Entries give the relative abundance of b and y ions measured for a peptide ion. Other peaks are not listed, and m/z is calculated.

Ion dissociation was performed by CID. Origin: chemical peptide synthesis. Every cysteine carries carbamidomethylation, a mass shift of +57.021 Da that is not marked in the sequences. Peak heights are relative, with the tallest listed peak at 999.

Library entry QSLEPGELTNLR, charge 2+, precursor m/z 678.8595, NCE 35
(216.098 18) <b2>
(288.203 12) <y2>
(329.182 30) <b3>
(373.214 1) <y6²⁺>
(402.246 25) <y3>
(450.251 250) <y8²⁺>
(458.225 183) <b4>
(503.294 57) <y4>
(514.772 27) <y9²⁺>
(571.314 9) <y10²⁺>
(612.299 8) <b6>
(614.830 8) <y11²⁺>
(616.378 129) <y5>
(741.341 28) <b7>
(745.420 22) <y6>
(802.442 33) <y7>
(854.425 11) <b8>
(899.495 999) <y8>
(955.473 8) <b9>
(1028.537 106) <y9>
(1069.516 3) <b10>
(1141.621 47) <y10>
(1182.600 6) <b11>
(1228.653 10) <y11>

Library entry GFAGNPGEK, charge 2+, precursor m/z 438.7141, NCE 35
(147.113 9) <y1>
(205.097 412) <b2>
(215.618 4) <y4²⁺>
(272.640 3) <y5²⁺>
(276.134 183) <b3>
(276.155 183) <y2>
(333.156 35) <b4>
(333.177 35) <y3>
(336.669 74) <y7²⁺>
(410.203 22) <y8²⁺>
(430.230 248) <y4>
(447.199 11) <b5>
(544.251 56) <b6>
(544.273 56) <y5>
(601.273 464) <b7>
(601.294 464) <y6>
(672.331 999) <y7>
(730.315 14) <b8>

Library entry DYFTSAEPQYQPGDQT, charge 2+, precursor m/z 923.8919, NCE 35
(279.098 3) <b2>
(363.151 11) <y3>
(420.173 3) <y4>
(426.166 52) <b3>
(517.225 436) <y5>
(527.214 53) <b4>
(614.246 32) <b5>
(645.284 154) <y6>
(685.283 94) <b6>
(808.347 138) <y7>
(814.325 579) <b7>
(911.378 43) <b8>
(936.406 15) <y8>
(1033.458 999) <y9>
(1039.437 33) <b9>
(1162.501 174) <y10>
(1202.500 211) <b10>
(1233.538 33) <y11>
(1320.570 62) <y12>
(1330.559 458) <b11>
(1421.618 42) <y13>
(1484.633 8) <b13>
(1599.660 17) <b14>

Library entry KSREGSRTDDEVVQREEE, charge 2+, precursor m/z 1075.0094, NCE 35
(372.235 11) <b3>
(501.278 25) <b4>
(558.299 8) <b5>
(562.247 11) <y4>
(566.759 1) <y9²⁺>
(566.771 1) <b10²⁺>
(631.292 1) <b11²⁺>
(645.331 5) <b6>
(674.797 1) <y11²⁺>
(690.305 8) <y5>
(730.360 3) <b13²⁺>
(789.374 13) <y6>
(794.390 7) <b14²⁺>
(796.363 1) <y13²⁺>
(801.433 29) <b7>
(824.874 12) <y14²⁺>
(872.440 71) <b15²⁺>
(888.442 91) <y7>
(889.395 42) <y15²⁺>
(902.480 18) <b8>
(936.962 196) <b16²⁺>
(967.446 36) <y16²⁺>
(1001.483 865) <b17²⁺>
(1010.962 249) <y17²⁺>
(1017.485 999) <y8>
(1017.507 999) <b9>
(1132.512 859) <y9>
(1132.534 859) <b10>
(1247.539 21) <y10>
(1261.577 8) <b11>
(1348.586 17) <y11>
(1360.645 2) <b12>
(1459.714 5) <b13>
(1504.687 3) <y12>
(1587.772 8) <b14>
(1591.719 3) <y13>
(1648.741 17) <y14>
(1777.783 7) <y15>
(1872.916 1) <b16>

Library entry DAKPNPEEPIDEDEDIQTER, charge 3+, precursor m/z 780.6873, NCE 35
(267.138 3) <y4²⁺>
(304.162 145) <y2>
(312.161 30) <b6²⁺>
(315.166 42) <b3>
(376.682 34) <b7²⁺>
(381.193 29) <y6²⁺>
(405.209 228) <y3>
(412.219 57) <b4>
(441.204 69) <b8²⁺>
(489.730 80) <b9²⁺>
(503.228 37) <y8²⁺>
(526.262 114) <b5>
(533.268 386) <y4>
(546.272 101) <b10²⁺>
(623.315 492) <b6>
(625.263 145) <y10²⁺>
(646.352 206) <y5>
(668.307 246) <b12²⁺>
(725.820 171) <b13²⁺>
(730.331 999) <y12²⁺>
(752.357 429) <b7>
(761.379 358) <y6>
(790.342 47) <b14²⁺>
(794.852 52) <y13²⁺>
(847.855 133) <b15²⁺>
(859.374 46) <y14²⁺>
(881.400 631) <b8>
(890.421 219) <y7>
(904.397 377) <b16²⁺>
(907.900 197) <y15²⁺>
(964.921 55) <y16²⁺>
(968.426 262) <b17²⁺>
(978.453 24) <b9>
(1005.448 269) <y8>
(1013.448 320) <y17²⁺>
(1018.950 86) <b18²⁺>
(1077.495 68) <y18²⁺>
(1083.471 132) <b19²⁺>
(1091.537 171) <b10>
(1134.491 100) <y9>
(1206.564 68) <b11>
(1249.518 175) <y10>
(1335.606 27) <b12>
(1362.602 12) <y11>
(1450.633 4) <b13>
(1459.655 39) <y12>
(1579.676 1) <b14>
(1694.703 2) <b15>
(1717.740 3) <y14>
(1807.787 4) <b16>